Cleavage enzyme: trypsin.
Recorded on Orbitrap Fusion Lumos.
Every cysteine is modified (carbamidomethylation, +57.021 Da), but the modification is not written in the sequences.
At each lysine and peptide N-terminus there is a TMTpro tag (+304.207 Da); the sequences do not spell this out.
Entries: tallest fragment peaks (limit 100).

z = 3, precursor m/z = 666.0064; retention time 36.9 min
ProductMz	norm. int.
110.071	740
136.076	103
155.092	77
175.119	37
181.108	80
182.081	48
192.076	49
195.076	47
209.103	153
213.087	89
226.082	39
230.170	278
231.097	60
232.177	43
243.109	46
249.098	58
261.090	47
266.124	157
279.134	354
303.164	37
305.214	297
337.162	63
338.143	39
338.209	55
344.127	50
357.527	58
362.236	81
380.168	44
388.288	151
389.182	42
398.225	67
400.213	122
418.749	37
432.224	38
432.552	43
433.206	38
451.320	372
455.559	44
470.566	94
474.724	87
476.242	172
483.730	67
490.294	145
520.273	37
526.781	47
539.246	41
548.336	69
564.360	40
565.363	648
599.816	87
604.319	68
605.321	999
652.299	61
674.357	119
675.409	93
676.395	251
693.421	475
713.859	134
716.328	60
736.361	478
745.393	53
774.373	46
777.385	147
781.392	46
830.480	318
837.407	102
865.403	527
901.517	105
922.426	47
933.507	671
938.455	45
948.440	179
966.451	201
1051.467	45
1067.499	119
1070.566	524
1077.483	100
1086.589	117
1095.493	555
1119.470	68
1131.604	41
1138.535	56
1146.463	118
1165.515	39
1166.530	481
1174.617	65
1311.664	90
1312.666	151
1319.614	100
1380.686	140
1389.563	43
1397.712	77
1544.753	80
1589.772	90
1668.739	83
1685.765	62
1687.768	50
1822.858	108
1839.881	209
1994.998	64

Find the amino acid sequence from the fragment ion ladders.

Precursor: m/z 666.0064; charge: 3+; neutral mass: 1994.997 Da.

y ladder (C-terminus first), start = water + proton (19.018):
y1 451.320: +432.302 = K(+304.21)
y2 565.363: +114.043 = N
y3 693.421: +128.058 = Q
y4 830.480: +137.059 = H
y5 901.517: +71.037 = A
y7 1131.604: +230.087 = a gap consistent with E + T
Subtracting the last y ion from MH+: 864.40 = an open gap

With a proton (1.007) as the starting point, the b ladder from the N-terminus reads:
b1 362.236: +361.229 = G with the terminal +304.21
b2 490.294: +128.058 = Q
b3 605.321: +115.027 = D
b4 736.361: +131.040 = M
b5 865.403: +129.042 = E
b6 966.451: +101.048 = T
b7 1095.493: +129.042 = E
b8 1166.530: +71.037 = A

Assigned peptide GQDMETEAHQNK, theoretical mass 1994.998 Da.

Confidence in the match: 99%
Fragment assignments:
imm. H 110.07
int. AH-CO 181.11
int. AH 209.10
int. ET-H2O 213.09
int. ET 231.10
int. QN 243.11
int. ME 261.09
int. HQ 266.12
cleaved tag 305.21
int. AHQ 337.16
int. EAH 338.14
b1 362.24
int. HQN 380.17
y1 451.32
b2 490.29
y2-NH3 548.34
y2 565.36
b3 605.32
b9++ 652.30
y3-H2O 675.41
y3-NH3 676.40
y3 693.42
b10++ 716.33
b4 736.36
y4 830.48
a5 837.41
b5 865.40
y5 901.52
a6 938.46
b6-H2O 948.44
b6 966.45
a7 1067.50
b7-H2O 1077.48
b7 1095.49
y7 1131.60
a8 1138.54
b8 1166.53